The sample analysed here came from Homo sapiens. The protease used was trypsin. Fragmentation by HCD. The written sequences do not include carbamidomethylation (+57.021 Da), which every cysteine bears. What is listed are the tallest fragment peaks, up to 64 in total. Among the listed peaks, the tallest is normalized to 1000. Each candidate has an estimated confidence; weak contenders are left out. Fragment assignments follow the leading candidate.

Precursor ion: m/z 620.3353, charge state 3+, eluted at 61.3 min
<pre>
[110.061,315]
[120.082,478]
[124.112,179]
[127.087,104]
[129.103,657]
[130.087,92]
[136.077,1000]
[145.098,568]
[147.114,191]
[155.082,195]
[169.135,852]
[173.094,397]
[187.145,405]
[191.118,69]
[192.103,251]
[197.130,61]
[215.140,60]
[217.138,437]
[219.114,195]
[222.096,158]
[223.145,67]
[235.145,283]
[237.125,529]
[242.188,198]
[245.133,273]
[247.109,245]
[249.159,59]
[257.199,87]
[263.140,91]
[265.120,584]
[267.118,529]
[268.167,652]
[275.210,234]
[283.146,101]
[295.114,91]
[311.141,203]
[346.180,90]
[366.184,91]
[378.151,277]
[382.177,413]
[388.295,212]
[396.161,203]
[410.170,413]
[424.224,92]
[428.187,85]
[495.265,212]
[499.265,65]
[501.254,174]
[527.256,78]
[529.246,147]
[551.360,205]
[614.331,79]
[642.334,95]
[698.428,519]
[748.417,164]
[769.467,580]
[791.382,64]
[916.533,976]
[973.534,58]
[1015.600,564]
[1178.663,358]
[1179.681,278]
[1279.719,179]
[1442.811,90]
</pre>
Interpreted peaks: {"136.077": "imm(Y)", "916.533": "y7", "129.103": "y1-H2O", "268.167": "b3-H2O", "265.120": "int(YT)", "769.467": "y6", "145.098": "a2", "1015.600": "y8", "237.125": "int(YT-CO)", "267.118": "int(MY-CO)", "698.428": "y5", "120.082": "imm(F)", "217.138": "int(LM-CO)", "382.177": "int(AFY)", "187.145": "int(TL-CO)", "173.094": "b2", "1178.663": "y9", "235.145": "int(YV-CO)", "378.151": "int(MYT-H2O)", "245.133": "int(LM)", "247.109": "int(YT-H2O)", "275.210": "y2", "495.265": "int(AFYL)", "388.295": "y3", "551.360": "y4", "311.141": "int(FY)", "396.161": "int(MYT)", "242.188": "int(LK)", "219.114": "int(FA)", "155.082": "b2-H2O", "147.114": "y1", "1279.719": "y10", "529.246": "int(FAFY)", "283.146": "int(FY-CO)", "424.224": "int(FYL)", "130.087": "y1-NH3", "366.184": "int(FAF)", "263.140": "int(YV)", "295.114": "int(MY)", "346.180": "int(TLM)", "257.199": "y2-H2O", "428.187": "int(YTY)", "614.331": "p-H2O+++", "527.256": "int(YTYV)", "191.118": "int(FA-CO)", "197.130": "int(TL-H2O)", "215.140": "int(TL)"}
Leading candidate: ATLMYTYVFAFYLKK
Conf.: 99%
PTMs: none
Elemental formula: C93H135N17O21S
Calculated mass: 1857.9739 Da
Precursor error: +5.5 ppm
Intensity explained: 81%
Bond coverage: 11 of 14
Organism: Homo sapiens
Precursor neutral mass: 1857.984 Da
Order taken from the database: A1-T2, L3-Y5